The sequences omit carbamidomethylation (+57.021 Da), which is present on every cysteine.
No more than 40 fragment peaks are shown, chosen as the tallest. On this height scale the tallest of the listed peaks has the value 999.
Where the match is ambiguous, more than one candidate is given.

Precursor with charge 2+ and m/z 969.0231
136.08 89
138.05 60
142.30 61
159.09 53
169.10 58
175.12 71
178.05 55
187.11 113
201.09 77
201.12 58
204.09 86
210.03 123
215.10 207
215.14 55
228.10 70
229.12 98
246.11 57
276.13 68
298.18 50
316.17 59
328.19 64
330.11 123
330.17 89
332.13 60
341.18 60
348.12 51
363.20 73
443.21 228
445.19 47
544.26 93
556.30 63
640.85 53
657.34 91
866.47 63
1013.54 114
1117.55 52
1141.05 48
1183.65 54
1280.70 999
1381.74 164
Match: DVIDLTPGIFYNLISTR 0.99
Modified residues: none | Mass error: +0.6 ppm | Bonds covered: 10 of 16 | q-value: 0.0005 | Species: Porites lobata | Neutral mass: 1936.032 Da | Order taken from the database: D1-V2, G8-I9, Y11-I14, S15-T16
Matched peaks: 136.08 [immonium Y], 175.12 [y1], 187.11 [a2], 201.12 [internal-IS], 215.10 [b2], 215.14 [internal-LT], 229.12 [internal-ID], 328.19 [b3], 330.17 [internal-DLT], 363.20 [y3], 443.21 [b4], 556.30 [b5], 640.85 [y11++], 657.34 [b6], 866.47 [y7], 1013.54 [y8], 1183.65 [y10], 1280.70 [y11], 1381.74 [y12]

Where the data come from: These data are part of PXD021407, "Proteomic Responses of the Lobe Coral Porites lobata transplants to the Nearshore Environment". This one is from Porites lobata. Coral host S9 fraction in 6 M urea, centrifuged to remove zooxanthellae; reduced, alkylated, trypsin-digested; nanoLC C18 (5-35% acetonitrile, 90 min) on Q Exactive, top-20 DDA, triplicate injections, QC every 5th injection. Experimental condition: material: coral fragment; extract: host S9 post-mitochondrial protein fraction, tryptic digest. Protein digestion was performed with trypsin. Fragmentation by HCD; spectra measured on Q Exactive.